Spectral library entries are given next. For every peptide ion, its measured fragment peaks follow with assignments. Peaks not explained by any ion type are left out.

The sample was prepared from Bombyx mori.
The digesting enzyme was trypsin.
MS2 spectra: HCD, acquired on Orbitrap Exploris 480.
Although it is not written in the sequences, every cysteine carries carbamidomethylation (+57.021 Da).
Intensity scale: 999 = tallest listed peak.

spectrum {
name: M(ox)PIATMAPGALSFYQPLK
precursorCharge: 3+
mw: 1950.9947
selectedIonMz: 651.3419
# m/z (Th),RA,annotation
155.083,381,internal-PG
181.098,123,b2-CH4SO
183.150,330,internal-PI-CO
201.124,130,internal-LS
207.114,237,internal-SF-CO
211.145,228,internal-PI
226.120,428,internal-QP
235.109,115,internal-SF
260.198,158,y2
292.132,179,internal-YQ
357.252,999,y3
358.179,180,b3
429.219,199,b4
468.287,199,y4-NH3
512.257,147,b5-H2O
530.272,187,b5
585.307,119,internal-PIATMA
643.300,163,b6-H2O
648.376,340,y5
668.349,152,b7-CH4SO
714.340,171,b7-H2O
732.346,655,b7
795.445,299,y6
882.479,750,y7
886.423,263,b9
957.460,214,b10
995.566,162,y8
1123.621,157,y10
}
Posterior probability: 0.98

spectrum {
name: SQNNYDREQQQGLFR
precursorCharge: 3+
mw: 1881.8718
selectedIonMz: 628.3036
# m/z (Th),RA,annotation
175.120,269,y1
199.073,89,b2-NH3
216.099,445,b2
305.163,85,y2-NH3
322.189,77,y2
492.297,217,y4
581.315,207,y9^2+
620.356,155,y5
638.828,183,y10^2+
720.361,220,y11^2+
748.417,106,y6
768.871,70,y12-NH3^2+
777.383,270,y12^2+
825.892,293,y13-NH3^2+
834.404,999,y13^2+
889.922,169,y14-NH3^2+
}
Posterior probability: 0.99